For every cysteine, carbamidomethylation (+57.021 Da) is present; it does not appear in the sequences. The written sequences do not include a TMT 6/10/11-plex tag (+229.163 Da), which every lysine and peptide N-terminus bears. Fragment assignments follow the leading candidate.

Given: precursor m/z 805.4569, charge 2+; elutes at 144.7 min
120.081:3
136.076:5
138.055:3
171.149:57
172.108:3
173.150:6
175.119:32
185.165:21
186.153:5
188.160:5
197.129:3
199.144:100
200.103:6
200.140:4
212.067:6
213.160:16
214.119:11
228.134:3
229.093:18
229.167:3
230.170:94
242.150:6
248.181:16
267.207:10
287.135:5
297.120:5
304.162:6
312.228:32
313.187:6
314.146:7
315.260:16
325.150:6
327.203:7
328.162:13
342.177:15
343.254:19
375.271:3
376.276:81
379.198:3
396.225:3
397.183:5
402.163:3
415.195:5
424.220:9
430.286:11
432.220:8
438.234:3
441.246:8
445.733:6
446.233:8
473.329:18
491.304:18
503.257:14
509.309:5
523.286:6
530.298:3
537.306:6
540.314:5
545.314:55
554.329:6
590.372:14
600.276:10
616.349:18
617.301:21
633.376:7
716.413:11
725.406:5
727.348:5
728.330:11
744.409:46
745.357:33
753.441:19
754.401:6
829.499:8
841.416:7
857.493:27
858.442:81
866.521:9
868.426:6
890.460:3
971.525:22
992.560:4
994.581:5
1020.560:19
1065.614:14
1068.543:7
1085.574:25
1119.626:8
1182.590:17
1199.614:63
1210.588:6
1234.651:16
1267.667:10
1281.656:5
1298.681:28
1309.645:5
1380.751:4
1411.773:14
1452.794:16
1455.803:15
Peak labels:
y1 +K	376.276
y2 +D	491.304
y3 +V	590.372
y4 +Y	753.441
y5 +I	866.521
y6 +Q	994.581
y7 +A	1065.614
y9 +SD	1267.667
b1 +L	343.254
b2 +S	430.286
b3 +D	545.314
b4 +A	616.349
b5 +Q	744.409
b6 +I	857.493
b7 +Y	1020.560
b8 +V	1119.626
b9 +D	1234.651
a1	315.260
a5	716.413
a6	829.499
a7	992.560
int AQI	313.187
int SDAQ	402.163
imm Y	136.076
tag ion	230.170
Likeliest peptide: LSDAQIYVDK, probable
Mods: only the fixed ones; Bonds covered: 9 of 9; Protein: Interferon-induced protein with tetratricopeptide repeats 3 (IFIT3, O14879); Location: 110-119; Species: Homo sapiens; Observed mass: 1608.899 Da

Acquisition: Taxonomy: Homo sapiens. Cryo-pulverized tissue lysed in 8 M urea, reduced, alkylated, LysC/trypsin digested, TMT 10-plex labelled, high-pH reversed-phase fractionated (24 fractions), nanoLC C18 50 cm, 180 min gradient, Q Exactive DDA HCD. Sample conditions: material: lung tissue; clinical group: never-smoker lung adenocarcinoma without EGFR or ALK alteration; extract: tryptic peptides, high-pH reversed-phase fraction, global proteome; fraction: 19. The enzyme used for digestion was trypsin. How were the spectra acquired? On Q Exactive, using HCD.